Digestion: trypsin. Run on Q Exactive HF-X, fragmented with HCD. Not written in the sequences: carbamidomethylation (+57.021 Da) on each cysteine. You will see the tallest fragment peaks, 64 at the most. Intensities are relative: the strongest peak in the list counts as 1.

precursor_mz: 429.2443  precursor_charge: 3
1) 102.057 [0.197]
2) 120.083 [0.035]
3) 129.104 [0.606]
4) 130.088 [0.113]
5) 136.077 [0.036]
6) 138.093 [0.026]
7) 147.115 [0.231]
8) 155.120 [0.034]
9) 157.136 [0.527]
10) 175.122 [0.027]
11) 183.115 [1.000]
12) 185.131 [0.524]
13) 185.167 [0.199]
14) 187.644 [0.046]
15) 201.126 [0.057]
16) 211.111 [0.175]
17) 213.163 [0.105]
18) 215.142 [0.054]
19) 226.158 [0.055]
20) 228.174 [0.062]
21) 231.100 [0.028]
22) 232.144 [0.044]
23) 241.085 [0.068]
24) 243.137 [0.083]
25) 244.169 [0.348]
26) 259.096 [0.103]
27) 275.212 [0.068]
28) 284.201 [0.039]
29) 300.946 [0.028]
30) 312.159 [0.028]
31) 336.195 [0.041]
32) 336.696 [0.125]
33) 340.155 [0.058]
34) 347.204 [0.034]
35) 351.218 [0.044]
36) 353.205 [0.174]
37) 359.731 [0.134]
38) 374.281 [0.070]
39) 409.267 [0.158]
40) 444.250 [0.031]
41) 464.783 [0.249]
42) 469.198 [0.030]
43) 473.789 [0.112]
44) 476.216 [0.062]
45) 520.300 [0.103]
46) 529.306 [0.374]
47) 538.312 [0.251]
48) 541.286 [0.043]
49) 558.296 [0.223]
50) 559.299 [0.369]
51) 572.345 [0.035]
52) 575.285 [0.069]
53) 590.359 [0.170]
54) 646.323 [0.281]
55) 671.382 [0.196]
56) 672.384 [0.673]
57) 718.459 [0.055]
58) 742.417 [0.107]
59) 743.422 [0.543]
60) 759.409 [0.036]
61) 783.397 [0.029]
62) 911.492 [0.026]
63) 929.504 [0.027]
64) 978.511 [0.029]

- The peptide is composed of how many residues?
  Length: 11 residues.

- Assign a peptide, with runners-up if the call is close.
  [-17.0265]-QVEEVKSEVKK, 99%

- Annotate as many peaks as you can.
  102.057 (imm. E) | 129.104 (y1-H2O) | 130.088 (y1-NH3) | 147.115 (y1) | 183.115 (a2) | 187.644 (y3²⁺) | 211.111 (b2) | 275.212 (y2) | 312.159 (a3) | 340.155 (b3) | 351.218 (y6-NH3²⁺) | 359.731 (y6²⁺) | 374.281 (y3) | 409.267 (y7²⁺) | 444.250 (internal EVKS) | 464.783 (y8-H2O²⁺) | 469.198 (b4) | 473.789 (y8²⁺) | 529.306 (y9-H2O²⁺) | 538.312 (y9²⁺) | 572.345 (y5-H2O) | 590.359 (y5) | 718.459 (y6) | 783.397 (b7)